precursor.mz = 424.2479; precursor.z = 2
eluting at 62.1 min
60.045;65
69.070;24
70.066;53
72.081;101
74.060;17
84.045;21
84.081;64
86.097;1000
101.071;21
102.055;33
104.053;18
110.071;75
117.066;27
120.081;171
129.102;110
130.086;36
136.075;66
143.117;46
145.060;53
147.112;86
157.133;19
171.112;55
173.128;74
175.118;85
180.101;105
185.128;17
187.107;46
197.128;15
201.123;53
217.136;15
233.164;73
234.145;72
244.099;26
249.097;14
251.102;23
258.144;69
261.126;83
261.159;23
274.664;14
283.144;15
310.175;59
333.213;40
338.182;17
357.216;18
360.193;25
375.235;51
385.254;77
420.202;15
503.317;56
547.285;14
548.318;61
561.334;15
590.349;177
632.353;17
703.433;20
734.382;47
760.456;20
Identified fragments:
| m/z | ion |
|---|---|
| 147.112 | y1 +K |
| 234.145 | y2 +S |
| 333.213 | y3 +V |
| 503.317 | y5 +GI |
| 590.349 | y6 +S |
| 703.433 | y7 +L |
| 760.456 | y8 +G |
| 145.060 | b2 +SG |
| 258.144 | b3 +L |
| 129.102 | y1-H2O |
| 130.086 | y1-NH3 |
| 60.045 | a1 |
| 117.066 | a2 |
| 143.117 | internal GL-CO |
| 171.112 | internal GL |
| 173.128 | internal LS-CO |
| 187.107 | internal VS |
| 201.123 | internal LS |
| 72.081 | imm V |
| 84.081 | imm K-NH3 |
| 86.097 | imm L/I |
Best hit: SGLSGIVSK - secure, 99%
Modifications: none; Formula: C36H66N10O13; Calculated mass: 846.4811 Da; Precursor error: +0.2 ppm; Bonds covered: 7 of 8; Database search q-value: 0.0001; Protein: 5'-3' exoribonuclease 2 (RAT1, Q02792); Location: 807-815; Protein's organism: Saccharomyces cerevisiae

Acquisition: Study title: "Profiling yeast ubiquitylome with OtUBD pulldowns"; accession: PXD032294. Material from Saccharomyces cerevisiae was analysed. Experimental condition: material: whole cell lysate, affinity pulldown eluate; medium: YPD; time: mid-exponential phase. Protease used: trypsin. MS instrument: Q Exactive.